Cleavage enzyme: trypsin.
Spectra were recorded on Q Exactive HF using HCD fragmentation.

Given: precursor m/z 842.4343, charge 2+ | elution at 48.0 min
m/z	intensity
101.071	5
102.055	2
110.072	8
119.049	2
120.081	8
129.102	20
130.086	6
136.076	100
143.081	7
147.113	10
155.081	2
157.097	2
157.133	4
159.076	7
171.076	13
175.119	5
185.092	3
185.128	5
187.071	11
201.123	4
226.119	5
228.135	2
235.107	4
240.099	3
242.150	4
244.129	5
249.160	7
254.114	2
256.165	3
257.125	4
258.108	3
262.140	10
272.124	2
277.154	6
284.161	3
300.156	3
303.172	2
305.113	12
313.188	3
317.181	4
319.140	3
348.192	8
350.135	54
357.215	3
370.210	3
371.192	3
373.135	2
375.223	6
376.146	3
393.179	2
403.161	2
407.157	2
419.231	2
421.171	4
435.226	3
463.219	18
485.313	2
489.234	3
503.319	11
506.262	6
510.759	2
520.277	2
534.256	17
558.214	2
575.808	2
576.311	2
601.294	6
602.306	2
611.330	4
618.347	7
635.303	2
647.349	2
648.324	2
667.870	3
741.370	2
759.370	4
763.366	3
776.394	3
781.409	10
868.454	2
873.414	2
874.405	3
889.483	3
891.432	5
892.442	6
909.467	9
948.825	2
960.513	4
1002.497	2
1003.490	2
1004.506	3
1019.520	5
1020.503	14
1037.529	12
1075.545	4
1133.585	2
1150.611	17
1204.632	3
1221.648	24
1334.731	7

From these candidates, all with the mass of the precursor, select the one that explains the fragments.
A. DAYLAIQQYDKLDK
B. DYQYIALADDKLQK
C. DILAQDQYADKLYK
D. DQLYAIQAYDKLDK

Select A (DAYLAIQQYDKLDK). Matched ions (b and y): 18 for A, 2 for B, 1 for C and 6 for D.

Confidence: almost certain, 99%
Ions assigned: imm(Q) at 101.071; y(1)-H2O at 129.102; y(1)-NH3 at 130.086; imm(Y) at 136.076; y(1) at 147.113; int. LA-CO at 157.133; a(2) at 159.076; int. LA at 185.128; b(2) at 187.071; int. AY at 235.107; int. IQ at 242.150; y(2)-H2O at 244.129; int. YL-CO at 249.160; int. QQ at 257.125; y(2) at 262.140; int. YL at 277.154; int. AIQ at 313.188; int. AYL at 348.192; b(3) at 350.135; y(3)-H2O at 357.215; int. IQQ at 370.210; y(3) at 375.223; int. QYD at 407.157; int. AYLA at 419.231; a(4) at 435.226; b(4) at 463.219; y(4)-H2O at 485.313; y(4) at 503.319; a(5) at 506.262; y(8)-NH3 2+ at 510.759; int. YDKL at 520.277; b(5) at 534.256; y(9) 2+ at 575.808; y(9) 2+ M+1 at 576.311; y(10) 2+ at 611.330; y(5) at 618.347; y(11) 2+ at 667.870; y(6) at 781.409; y(7)-NH3 at 892.442; y(7) at 909.467; y(8)-H2O at 1019.520; y(8)-NH3 at 1020.503; y(8) at 1037.529; y(9)-NH3 at 1133.585; y(9) at 1150.611; y(10)-NH3 at 1204.632; y(10) at 1221.648; y(11) at 1334.731